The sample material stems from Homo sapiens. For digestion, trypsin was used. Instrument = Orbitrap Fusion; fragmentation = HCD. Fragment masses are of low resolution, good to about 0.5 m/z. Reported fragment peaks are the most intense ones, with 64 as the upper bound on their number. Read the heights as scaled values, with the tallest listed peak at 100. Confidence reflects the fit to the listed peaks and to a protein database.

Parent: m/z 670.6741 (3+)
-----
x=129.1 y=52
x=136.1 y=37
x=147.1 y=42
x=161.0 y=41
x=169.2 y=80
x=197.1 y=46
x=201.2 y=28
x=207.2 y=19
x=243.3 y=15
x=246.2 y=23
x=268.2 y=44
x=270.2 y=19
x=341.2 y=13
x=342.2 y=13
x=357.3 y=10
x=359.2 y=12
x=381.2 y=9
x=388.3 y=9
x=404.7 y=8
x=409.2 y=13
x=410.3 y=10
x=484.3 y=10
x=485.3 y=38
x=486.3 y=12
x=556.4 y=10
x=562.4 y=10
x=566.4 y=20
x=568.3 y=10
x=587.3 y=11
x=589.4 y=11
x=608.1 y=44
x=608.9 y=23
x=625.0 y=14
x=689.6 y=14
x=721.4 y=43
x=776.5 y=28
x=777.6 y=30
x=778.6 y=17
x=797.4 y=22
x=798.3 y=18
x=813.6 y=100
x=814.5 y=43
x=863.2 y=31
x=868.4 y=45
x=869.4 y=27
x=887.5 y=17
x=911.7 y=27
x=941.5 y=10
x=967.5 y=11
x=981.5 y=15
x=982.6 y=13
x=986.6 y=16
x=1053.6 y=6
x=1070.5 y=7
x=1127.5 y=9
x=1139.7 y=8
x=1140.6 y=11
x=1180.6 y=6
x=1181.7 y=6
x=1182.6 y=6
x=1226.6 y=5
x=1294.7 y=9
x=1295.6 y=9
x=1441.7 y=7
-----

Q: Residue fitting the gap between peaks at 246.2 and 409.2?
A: The residue mass of tyrosine (Y) is 163.1, which matches the gap of 163.0.

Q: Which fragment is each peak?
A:
m/z 147.1: y1 +K
m/z 246.2: y2 +V
m/z 409.2: y3 +Y
m/z 556.4: y4 +F
m/z 986.6: y8
m/z 562.4: y9(2+) +H
m/z 1180.6: y10 +G
m/z 1294.7: y11 +N
m/z 1441.7: y12 +F
m/z 721.4: y12(2+)
m/z 777.6: y13(2+) +I
m/z 813.6: y14(2+) +A
m/z 863.2: y15(2+) +V
m/z 911.7: y16(2+) +P
m/z 608.1: y16(3+)
m/z 887.5: b9
m/z 129.1: y1-18
m/z 268.2: b3-18
m/z 625.0: b12-18(2+)
m/z 161.0: a2
m/z 357.3: a4
m/z 568.3: b11-17(2+) or b11-18(2+)
m/z 136.1: imm Y
m/z 1181.7: y10 iso1
m/z 1295.6: y11 iso1

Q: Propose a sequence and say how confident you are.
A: TSPVAIFNGHQNSTFYVK (confidence 99%)